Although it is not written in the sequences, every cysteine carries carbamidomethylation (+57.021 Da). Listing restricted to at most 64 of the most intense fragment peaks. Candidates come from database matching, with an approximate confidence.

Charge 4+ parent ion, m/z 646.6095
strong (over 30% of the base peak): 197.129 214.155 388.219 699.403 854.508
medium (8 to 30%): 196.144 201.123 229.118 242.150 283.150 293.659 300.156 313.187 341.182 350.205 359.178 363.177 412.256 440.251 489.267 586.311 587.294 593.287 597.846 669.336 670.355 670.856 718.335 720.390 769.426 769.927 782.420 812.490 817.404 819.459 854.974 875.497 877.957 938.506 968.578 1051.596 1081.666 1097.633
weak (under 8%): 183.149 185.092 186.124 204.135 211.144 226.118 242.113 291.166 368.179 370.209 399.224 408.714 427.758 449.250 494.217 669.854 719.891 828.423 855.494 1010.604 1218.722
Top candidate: QLPQHMVPSTFVHLGVLPLTPSGK
Confidence in the match: secure
Mods: none; Elemental formula: C119H191N31O31S; Monoisotopic mass: 2582.4043 Da; Error: +1.8 ppm; Explained intensity: 45%; Bonds covered: 11 of 23; From protein: Non-ribosomal peptide synthetase/polyketide synthase (MXAN_3779, Q1D5W2); Residues: 9628-9651; Organism: Myxococcus xanthus
Fragment annotation: y_2-H2O 186.124, y_2 204.135, a_2 214.155, int PSG 242.113, b_2 242.150, y_3 291.166, b_5-H2O(2+) 293.659, y_7(2+) 350.205, b_6-H2O(2+) 359.178, int PQH 363.177, y_4-H2O 370.209, y_4 388.219, int LTPS 399.224, b_7-H2O(2+) 408.714, b_4-H2O 449.250, y_5 489.267, int PQHM 494.217, b_5-H2O 586.311, b_5-NH3 587.294, int PQHMV 593.287, int PSTFVH 669.336, y_7 699.403, b_6-NH3 718.335, y_8 812.490, b_7-NH3 817.404, b_15-NH3(2+) 828.423, y_17(2+) 875.497, b_16-NH3(2+) 877.957, y_10 968.578, y_11 1081.666, y_12 1218.722
Another precursor seems to contribute: VPSGVPGLDALLR (2+, m/z 647.38): b_2 197.129, b_4 341.182, b_5 440.251, y_8 854.508, y_10 1010.604, y_11 1097.633

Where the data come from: Species sampled: Myxococcus xanthus DK 1622. Conditions of this sample: strain: DK1622 derivative. Proteins were proteolysed with trypsin. Run on Q Exactive.